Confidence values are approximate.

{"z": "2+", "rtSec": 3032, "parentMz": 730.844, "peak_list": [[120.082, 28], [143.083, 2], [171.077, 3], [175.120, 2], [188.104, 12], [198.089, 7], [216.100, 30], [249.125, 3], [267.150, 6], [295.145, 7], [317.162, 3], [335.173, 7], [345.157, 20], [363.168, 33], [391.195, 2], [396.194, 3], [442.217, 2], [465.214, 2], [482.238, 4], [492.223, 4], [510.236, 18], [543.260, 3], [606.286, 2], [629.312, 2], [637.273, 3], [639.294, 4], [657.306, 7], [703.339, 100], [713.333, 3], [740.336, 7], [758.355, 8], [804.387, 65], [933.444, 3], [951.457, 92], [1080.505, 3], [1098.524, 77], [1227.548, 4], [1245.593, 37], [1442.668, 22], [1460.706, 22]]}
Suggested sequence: NTFFFTPSQSER
Probability correct: 0.99
Mods: none
Elemental formula: C66H93N17O21
Intensity explained: 90%
Cleavages seen: 8 of 11
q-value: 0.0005
Neutral mass: 1459.673 Da
Peak annotations: 120.08: imm F | 175.12: y1 | 188.10: a2 | 198.09: b2-H2O | 216.10: b2 | 249.13: int. TF | 267.15: int. FF-CO | 295.15: int. FF | 335.17: a3 | 345.16: b3-H2O | 363.17: b3 | 391.20: y3 | 396.19: int. TFF | 442.22: int. FFF | 482.24: a4 | 492.22: b4-H2O | 510.24: b4 | 543.26: int. TFFF | 606.29: y5 | 629.31: a5 | 639.29: b5-H2O | 657.31: b5 | 703.34: y6 | 740.34: b6-H2O | 758.36: b6 | 804.39: y7 | 933.44: y8-H2O | 951.46: y8 | 1080.51: y9-H2O | 1098.52: y9 | 1245.59: y10

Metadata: The sample is from Gossypium hirsutum. The sample: material: cottonseed meal protein isolate; treatment: gossypol removal (phosphoric acid in ethanol). Enzyme: trypsin. Instrument used: TripleTOF 6600.